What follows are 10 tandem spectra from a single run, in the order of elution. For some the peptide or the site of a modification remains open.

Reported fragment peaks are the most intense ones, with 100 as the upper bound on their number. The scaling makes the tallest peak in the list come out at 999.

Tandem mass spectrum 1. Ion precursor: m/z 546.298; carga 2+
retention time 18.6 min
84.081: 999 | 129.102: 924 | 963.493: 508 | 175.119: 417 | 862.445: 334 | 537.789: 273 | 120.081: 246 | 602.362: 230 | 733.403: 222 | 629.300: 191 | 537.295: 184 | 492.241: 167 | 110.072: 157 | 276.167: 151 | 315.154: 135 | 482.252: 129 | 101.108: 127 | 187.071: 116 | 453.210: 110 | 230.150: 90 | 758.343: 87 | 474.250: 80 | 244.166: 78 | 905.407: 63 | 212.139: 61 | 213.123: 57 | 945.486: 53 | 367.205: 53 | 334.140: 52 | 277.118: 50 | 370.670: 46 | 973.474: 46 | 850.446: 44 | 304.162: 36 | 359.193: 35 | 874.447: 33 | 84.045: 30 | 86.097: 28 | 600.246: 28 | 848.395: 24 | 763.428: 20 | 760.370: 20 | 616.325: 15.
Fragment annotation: 175.119 (y1), 304.162 (y2), 602.362 (y5), 733.403 (y6), 367.205 (y6^2), 862.445 (y7), 963.493 (y8), 482.252 (y8^2), 230.150 (b2), 359.193 (b3), 945.486 (y8-H2O), 212.139 (b2-H2O), 213.123 (b2-NH3), 101.108 (a1), 537.295 (prec-H2O^2), 537.789 (prec-NH3^2), 84.045 (Imm-E-H2O), 84.081 (Imm-K-NH3), 86.097 (Imm-L/I)
Match: KTEMGLKER - 0.98
Further peaks fit a co-eluting peptide: GEFEHSETR (2+, m/z 546.24): 187.071 (b2), 276.167 (y2), 334.140 (b3), 492.241 (y4), 600.246 (b5), 629.300 (y5), 758.343 (y6), 905.407 (y7)

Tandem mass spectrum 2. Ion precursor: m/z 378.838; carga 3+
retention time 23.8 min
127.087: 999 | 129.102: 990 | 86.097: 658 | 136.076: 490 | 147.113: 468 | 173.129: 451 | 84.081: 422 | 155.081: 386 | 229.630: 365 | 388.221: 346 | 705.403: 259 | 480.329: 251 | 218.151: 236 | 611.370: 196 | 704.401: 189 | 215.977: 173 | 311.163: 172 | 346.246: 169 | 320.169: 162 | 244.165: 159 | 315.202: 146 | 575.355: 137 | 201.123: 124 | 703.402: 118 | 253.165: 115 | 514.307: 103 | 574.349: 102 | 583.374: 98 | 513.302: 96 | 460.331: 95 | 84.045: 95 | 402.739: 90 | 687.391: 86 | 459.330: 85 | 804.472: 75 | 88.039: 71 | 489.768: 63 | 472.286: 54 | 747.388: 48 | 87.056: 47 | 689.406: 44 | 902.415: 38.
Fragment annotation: no assignments
Match: no reliable match

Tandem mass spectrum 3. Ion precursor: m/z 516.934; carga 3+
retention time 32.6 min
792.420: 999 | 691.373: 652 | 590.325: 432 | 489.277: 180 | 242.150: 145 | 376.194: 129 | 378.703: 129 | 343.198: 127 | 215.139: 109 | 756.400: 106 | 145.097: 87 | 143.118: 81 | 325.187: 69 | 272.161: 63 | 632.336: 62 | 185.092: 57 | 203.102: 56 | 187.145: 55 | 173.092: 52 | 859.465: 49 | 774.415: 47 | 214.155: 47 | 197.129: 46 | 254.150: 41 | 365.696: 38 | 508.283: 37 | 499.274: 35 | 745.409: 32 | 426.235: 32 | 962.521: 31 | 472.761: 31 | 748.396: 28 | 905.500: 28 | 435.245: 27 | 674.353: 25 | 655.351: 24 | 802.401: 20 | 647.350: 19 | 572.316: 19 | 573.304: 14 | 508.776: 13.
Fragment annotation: no assignments
Match: no confident match

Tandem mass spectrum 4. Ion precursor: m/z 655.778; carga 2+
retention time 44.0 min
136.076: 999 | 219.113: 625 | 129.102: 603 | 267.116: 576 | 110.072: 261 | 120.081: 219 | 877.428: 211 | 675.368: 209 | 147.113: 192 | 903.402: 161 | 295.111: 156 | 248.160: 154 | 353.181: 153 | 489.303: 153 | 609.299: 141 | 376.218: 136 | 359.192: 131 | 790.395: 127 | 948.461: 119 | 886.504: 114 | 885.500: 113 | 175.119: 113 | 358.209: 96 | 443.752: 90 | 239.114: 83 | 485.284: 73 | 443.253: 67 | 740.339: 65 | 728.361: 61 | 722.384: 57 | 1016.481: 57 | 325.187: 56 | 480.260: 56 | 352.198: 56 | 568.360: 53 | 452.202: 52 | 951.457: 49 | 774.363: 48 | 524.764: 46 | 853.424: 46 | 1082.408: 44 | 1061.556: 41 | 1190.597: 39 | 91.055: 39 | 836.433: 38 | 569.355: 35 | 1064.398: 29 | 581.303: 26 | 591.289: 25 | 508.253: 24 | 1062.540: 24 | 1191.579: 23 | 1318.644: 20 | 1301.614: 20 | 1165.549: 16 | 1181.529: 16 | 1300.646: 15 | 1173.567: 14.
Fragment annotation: no assignments
Match: no confident match
A peptide near this m/z would explain some peaks: YMLTHQELASDGEIQTK (3+, m/z 655.32): 147.113 (y1), 248.160 (y2), 295.111 (b2), 376.218 (y3), 489.303 (y4), 675.368 (y6), 774.363 (b6), 790.395 (y7), 877.428 (y8), 903.402 (b7), 948.461 (y9), 1016.481 (b8), 1190.597 (y11), 1318.644 (y12)

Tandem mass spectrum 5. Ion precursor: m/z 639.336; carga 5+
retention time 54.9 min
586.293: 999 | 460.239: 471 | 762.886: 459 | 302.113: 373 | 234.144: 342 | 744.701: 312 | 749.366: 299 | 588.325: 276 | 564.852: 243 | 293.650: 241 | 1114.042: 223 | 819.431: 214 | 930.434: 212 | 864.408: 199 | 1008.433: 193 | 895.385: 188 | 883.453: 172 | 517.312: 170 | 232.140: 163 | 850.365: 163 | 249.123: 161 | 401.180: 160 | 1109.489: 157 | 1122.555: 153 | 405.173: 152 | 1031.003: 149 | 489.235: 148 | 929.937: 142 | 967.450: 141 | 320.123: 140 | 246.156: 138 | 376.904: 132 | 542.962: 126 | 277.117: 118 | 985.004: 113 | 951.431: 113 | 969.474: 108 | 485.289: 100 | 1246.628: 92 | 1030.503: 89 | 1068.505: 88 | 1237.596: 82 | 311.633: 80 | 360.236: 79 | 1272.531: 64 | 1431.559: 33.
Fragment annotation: 234.144 (y2), 460.239 (y4), 588.325 (y5), 762.886 (b13^2), 819.431 (b14^2), 883.453 (b15^2), 744.701 (b19^3), 1246.628 (b21^2)
Match: KDRKPLQEDDVAEIQHAEEFLIKPESK - 0.90

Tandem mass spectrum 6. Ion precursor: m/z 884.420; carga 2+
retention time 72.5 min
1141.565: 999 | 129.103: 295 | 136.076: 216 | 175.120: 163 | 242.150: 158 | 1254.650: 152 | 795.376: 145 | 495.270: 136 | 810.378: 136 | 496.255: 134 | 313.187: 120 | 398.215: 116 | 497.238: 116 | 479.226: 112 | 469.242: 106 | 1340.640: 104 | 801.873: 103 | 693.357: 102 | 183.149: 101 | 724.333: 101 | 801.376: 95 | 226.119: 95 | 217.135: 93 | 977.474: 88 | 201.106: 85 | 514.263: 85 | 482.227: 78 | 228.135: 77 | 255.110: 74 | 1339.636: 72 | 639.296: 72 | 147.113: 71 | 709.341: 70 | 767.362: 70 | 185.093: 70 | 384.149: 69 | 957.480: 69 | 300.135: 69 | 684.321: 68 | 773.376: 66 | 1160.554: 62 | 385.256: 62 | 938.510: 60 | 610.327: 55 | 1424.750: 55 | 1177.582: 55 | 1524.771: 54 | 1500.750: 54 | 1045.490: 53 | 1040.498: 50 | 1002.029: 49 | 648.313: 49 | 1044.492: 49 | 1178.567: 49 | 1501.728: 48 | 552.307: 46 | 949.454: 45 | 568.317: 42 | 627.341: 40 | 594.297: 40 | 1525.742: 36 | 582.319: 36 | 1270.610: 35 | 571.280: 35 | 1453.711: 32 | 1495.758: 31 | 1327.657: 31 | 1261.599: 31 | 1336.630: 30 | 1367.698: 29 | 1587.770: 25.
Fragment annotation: no assignments
Match: unassigned

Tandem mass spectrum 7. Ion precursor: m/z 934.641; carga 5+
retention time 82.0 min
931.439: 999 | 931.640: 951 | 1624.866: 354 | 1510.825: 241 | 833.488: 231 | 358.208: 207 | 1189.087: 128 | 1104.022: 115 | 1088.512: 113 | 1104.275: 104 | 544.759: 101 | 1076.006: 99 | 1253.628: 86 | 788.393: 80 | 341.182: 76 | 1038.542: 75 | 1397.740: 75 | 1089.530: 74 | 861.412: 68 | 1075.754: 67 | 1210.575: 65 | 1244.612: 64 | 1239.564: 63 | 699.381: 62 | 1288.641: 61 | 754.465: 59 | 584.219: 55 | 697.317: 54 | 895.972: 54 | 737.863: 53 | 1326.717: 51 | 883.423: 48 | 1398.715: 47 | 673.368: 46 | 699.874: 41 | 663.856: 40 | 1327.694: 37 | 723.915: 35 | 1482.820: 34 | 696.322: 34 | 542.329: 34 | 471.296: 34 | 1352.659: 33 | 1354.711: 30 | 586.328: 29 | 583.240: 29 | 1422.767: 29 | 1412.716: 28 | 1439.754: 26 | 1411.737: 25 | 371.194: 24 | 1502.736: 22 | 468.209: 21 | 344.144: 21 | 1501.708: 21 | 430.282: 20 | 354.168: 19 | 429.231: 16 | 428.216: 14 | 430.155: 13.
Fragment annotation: no assignments
Match: no peptide assigned

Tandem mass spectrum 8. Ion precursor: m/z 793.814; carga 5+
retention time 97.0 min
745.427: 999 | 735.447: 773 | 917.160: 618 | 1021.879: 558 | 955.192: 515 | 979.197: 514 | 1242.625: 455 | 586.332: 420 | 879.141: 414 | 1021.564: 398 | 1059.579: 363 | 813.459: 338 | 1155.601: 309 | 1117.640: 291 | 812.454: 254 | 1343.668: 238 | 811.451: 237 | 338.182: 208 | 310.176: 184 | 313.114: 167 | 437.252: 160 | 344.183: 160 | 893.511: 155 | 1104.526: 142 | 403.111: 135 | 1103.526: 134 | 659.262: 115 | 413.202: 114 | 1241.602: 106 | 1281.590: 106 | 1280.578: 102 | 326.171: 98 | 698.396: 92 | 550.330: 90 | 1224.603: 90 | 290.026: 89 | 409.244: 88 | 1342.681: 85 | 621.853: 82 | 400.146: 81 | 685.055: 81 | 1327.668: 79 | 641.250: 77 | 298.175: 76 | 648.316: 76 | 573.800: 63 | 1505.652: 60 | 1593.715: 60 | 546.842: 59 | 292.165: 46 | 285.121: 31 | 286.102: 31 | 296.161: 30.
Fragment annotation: no assignments
Match: none found

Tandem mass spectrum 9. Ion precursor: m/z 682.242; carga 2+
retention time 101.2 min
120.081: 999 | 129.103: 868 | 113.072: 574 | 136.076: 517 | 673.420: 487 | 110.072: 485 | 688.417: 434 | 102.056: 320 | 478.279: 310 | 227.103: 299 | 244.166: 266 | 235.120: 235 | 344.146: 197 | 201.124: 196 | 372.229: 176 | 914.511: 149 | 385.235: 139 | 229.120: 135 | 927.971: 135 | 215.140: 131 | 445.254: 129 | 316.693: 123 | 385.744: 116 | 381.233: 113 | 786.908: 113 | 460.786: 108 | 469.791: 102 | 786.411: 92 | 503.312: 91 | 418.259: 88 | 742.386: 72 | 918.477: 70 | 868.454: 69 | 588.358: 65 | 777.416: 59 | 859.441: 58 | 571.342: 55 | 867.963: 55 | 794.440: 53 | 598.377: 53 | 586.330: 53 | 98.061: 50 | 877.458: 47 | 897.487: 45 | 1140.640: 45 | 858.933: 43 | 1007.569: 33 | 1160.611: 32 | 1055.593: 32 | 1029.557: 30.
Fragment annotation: no assignments
Match: no peptide assigned

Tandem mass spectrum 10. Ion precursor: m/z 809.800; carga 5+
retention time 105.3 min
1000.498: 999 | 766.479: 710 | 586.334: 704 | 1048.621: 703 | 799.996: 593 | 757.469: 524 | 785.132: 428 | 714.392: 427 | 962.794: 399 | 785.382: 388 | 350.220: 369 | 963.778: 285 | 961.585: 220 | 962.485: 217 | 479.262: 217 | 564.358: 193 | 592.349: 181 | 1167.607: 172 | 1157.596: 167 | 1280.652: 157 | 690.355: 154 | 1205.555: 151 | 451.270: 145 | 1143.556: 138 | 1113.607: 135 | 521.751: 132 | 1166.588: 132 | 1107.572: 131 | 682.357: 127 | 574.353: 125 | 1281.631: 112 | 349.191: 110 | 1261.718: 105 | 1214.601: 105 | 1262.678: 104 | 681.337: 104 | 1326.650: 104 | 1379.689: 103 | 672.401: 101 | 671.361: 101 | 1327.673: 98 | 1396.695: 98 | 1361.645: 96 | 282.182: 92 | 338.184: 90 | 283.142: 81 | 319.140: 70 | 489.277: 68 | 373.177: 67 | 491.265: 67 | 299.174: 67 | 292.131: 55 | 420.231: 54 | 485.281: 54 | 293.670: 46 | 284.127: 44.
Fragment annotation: no assignments
Match: unidentified
A peptide near this m/z would explain some peaks: VHIEIGPDGRVTGEADVEFATHEDAVAAMAK (4+, m/z 809.65): 349.191 (y3), 350.220 (b3), 420.231 (y4), 479.262 (b4), 491.265 (y5), 592.349 (b5), 1361.645 (y13)

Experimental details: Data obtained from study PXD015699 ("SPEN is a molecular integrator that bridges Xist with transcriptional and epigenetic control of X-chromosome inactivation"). Species: Mus musculus. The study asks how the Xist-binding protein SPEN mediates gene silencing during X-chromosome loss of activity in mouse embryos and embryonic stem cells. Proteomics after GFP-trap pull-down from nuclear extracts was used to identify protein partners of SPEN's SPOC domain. Recorded for this sample: material: nuclear extract; extract: GFP-trap immunoprecipitate. Cleaved with trypsin. For these measurements the instrument was Q Exactive HF-X and fragmentation was done by HCD.